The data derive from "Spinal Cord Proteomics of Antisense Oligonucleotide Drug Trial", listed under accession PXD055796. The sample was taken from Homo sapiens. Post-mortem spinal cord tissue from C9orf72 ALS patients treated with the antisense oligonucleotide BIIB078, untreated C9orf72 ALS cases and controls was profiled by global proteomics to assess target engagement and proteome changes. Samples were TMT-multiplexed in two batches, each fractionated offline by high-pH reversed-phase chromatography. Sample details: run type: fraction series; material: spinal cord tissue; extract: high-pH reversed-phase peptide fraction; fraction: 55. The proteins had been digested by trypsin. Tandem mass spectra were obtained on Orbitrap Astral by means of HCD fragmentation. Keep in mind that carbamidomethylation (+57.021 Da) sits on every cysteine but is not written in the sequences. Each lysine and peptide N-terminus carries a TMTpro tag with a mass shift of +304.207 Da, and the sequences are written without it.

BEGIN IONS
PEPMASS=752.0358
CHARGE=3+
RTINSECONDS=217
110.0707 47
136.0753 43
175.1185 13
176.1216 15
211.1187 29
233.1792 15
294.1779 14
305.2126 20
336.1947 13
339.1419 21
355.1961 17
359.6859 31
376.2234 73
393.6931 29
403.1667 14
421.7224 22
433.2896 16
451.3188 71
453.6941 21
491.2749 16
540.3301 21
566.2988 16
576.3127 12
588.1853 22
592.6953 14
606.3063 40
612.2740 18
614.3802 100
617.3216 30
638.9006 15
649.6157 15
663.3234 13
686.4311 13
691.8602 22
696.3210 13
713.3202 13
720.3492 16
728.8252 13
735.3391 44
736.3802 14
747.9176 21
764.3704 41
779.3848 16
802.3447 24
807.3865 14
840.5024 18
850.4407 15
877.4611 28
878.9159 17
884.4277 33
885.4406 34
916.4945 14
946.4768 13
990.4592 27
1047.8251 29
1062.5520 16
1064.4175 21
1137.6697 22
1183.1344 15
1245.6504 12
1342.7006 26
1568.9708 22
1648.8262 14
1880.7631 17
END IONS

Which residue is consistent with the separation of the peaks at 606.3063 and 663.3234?
A gap of 57.0171 fits glycine (G), residue mass 57.0215.

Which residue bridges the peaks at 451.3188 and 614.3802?
Difference 163.0614, in line with tyrosine (Y) (residue mass 163.0633).

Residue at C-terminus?
K (lysine).

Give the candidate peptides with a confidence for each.
N(+0.98)ADGTICYDSTHYK
Confidence: very likely

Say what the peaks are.
- immonium H, 110.0707
- immonium Y, 136.0753
- intact tag, 305.2126
- y3 2+, 376.2234
- y1, 451.3188
- b2, 491.2749
- b3, 606.3063
- y2, 614.3802
- b4, 663.3234
- a5, 736.3802
- b5, 764.3704
- b6, 877.4611

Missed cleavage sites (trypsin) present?
Count: 0.

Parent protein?
Aldo-keto reductase family 1 member A1 (AKR1A1, P14550), residues 128 to 141.

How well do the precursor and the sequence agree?
We calculate m/z 752.0362, so the error is -0.6 ppm.